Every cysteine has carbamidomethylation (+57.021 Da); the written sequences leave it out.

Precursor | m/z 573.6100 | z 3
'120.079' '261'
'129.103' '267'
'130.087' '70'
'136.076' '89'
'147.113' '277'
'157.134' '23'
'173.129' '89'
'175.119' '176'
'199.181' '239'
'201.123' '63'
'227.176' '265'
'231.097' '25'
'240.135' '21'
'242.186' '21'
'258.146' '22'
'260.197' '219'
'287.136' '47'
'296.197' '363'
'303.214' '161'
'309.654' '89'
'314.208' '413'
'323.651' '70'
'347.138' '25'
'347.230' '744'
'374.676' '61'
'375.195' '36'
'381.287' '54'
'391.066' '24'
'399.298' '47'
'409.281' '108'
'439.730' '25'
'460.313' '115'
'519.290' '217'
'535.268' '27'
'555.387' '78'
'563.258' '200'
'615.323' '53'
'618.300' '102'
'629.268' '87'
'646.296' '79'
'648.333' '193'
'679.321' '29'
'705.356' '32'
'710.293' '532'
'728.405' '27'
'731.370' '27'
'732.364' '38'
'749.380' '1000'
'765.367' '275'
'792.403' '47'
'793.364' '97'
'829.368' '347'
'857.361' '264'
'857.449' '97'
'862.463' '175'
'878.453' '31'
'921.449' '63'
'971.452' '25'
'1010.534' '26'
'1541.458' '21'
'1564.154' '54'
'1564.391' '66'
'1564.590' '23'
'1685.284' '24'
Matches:
#1 YRENM[+15.9949]FITESEKR	firm, 99%
Elemental formula: C73H115N21O25S | Calculated mass: 1717.8094 Da | Precursor error: -0.7 ppm | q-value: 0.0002 | Protein: Threonine--tRNA ligase (thrS, A0A0B7GZ01) | Neutral mass: 1717.808 Da | Residues the ladder does not order: Y1-N4, S10-E11
Fragment matches:
| m/z | ion |
|---|---|
| 749.380 | y6 |
| 710.293 | b5 |
| 829.368 | a6 |
| 857.361 | b6 |
| 120.079 | imm F |
| 519.290 | y4 |
| 563.258 | b4 |
| 648.333 | y5 |
| 175.119 | y1 |
| 862.463 | y7 |
| 303.214 | y2 |
| 793.364 | b6-CH4SO |
| 136.076 | imm Y |
| 646.296 | b5-CH4SO |
| 375.195 | y6^2 |
| 731.370 | y6-H2O |
| 347.138 | b5-NH3^2 |

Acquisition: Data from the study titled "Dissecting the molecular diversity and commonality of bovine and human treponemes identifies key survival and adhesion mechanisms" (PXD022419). The peptides come from proteins digested with trypsin. Source instrument: Q Exactive.